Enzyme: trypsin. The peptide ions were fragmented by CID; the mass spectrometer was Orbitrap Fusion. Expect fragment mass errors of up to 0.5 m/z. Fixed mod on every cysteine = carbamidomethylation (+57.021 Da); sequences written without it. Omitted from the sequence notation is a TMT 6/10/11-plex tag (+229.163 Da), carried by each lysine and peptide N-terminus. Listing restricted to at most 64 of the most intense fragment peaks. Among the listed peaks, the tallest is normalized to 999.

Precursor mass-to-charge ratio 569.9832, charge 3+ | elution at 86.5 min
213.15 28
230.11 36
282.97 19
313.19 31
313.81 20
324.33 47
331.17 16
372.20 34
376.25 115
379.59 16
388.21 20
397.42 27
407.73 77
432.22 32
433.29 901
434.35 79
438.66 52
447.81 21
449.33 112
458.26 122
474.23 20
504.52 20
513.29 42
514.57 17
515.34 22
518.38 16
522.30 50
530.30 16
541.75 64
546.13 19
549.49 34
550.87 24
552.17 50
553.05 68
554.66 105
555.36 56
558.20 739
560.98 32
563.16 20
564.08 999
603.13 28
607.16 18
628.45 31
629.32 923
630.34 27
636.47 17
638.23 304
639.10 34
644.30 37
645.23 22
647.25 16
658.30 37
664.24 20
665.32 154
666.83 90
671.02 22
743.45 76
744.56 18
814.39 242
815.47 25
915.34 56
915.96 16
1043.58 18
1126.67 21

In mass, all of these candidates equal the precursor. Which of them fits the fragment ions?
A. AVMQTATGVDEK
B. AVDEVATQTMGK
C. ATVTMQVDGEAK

Candidate B. b and y ions matched in the spectrum: 1 for A, 13 for B and 2 for C.

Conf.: firm
Annotated peaks:
- y1+, 376.25
- b6++, 407.73
- y2+, 433.29
- y2+ 13C, 434.35
- y6++, 447.81
- b7-H2O++, 449.33
- b7++, 458.26
- b8-H2O++, 513.29
- b3+, 515.34
- b8++, 522.30
- p-H2O+++, 564.08
- b10-H2O++, 629.32
- b10++, 638.23
- b4+, 644.30
- y4+, 665.32
- b11++, 666.83
- b5+, 743.45
- b5+ 13C, 744.56
- b6+, 814.39
- b6+ 13C, 815.47
- b7+, 915.34
- b8+, 1043.58